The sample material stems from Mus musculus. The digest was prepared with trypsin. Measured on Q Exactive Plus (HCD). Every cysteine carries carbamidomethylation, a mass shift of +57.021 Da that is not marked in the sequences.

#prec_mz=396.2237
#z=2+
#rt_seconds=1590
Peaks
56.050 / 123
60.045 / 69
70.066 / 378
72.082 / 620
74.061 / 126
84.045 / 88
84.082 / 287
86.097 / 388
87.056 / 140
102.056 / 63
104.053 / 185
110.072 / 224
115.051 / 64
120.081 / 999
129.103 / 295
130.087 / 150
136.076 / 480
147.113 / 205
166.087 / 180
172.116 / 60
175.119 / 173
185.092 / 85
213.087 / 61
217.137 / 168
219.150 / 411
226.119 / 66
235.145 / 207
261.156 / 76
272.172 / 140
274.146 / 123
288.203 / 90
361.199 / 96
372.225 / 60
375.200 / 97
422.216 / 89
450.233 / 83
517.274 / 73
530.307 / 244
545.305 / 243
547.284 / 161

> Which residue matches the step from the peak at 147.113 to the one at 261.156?
The spacing of 114.043 matches asparagine (N), whose residue mass is 114.043.

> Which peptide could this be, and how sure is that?
VFQVGNK
Estimated confidence: high

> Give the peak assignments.
147.113 y1 +K, 261.156 y2 +N, 545.305 y5 +QVG, 375.200 b3 +VFQ, 129.103 y1-H2O, 130.087 y1-NH3, 219.150 a2, 72.082 immonium V, 84.045 immonium Q-NH3, 84.082 immonium K-NH3, 87.056 immonium N, 120.081 immonium F

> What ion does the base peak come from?
m/z 120.081 is due to immonium F, that is, the immonium ion of phenylalanine.

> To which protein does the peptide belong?
Phospholipid-transporting ATPase ABCA3 (Abca3, Q8R420), residues 538 to 544.